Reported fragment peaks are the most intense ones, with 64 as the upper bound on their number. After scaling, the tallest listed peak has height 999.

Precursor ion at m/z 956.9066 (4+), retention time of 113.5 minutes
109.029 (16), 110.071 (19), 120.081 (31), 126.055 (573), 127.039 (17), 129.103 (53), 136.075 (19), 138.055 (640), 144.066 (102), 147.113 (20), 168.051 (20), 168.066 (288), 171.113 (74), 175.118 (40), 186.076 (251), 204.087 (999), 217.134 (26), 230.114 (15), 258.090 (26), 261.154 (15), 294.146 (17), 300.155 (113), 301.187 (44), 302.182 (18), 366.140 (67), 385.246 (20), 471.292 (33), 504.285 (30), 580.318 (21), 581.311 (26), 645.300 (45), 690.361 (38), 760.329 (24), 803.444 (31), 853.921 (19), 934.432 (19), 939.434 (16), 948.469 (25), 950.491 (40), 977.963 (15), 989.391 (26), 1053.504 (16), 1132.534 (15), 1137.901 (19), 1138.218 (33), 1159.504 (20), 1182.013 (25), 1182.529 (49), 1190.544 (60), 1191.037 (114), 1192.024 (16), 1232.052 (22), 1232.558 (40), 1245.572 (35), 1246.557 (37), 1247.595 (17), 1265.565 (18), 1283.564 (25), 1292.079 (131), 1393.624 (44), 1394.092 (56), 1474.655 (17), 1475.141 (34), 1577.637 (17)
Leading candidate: FKLDWLGNC[+57.0215]SGLNDDSYGYR, glycosylated (about 1445 Da of glycan, composition uncertain)
Reliability: high
Not ruled out: none
Assignments: y1 at 175.12, y5 at 645.30, y6 at 760.33, y8 at 989.39, y10 at 1159.50, y11 at 1246.56, y14 at 1577.64, b4 at 504.29, b5 at 690.36, b6 at 803.44, ox HexNAc fragment at 138.06, ox HexNAc fragment at 144.07, ox HexNAc-2H2O at 168.07, ox HexNAc-H2O at 186.08, ox HexNAc at 204.09, ox HexHexNAc at 366.14, Y0^2 at 1190.54, Y1^2 at 1292.08, Y2^2 at 1393.62, Y3^2 at 1474.66, int. LG at 171.11, imm F at 120.08, imm Y at 136.08, Y0^2 isotope at 1191.04

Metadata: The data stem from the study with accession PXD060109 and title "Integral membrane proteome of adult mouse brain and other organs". The sample originates from Mus musculus. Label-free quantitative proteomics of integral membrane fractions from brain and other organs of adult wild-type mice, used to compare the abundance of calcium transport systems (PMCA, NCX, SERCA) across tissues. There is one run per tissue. Experimental condition: genotype: wild type; material: forebrain; extract: integral membrane fraction (carbonate-extracted); time: adult. Enzyme used for proteolysis: trypsin.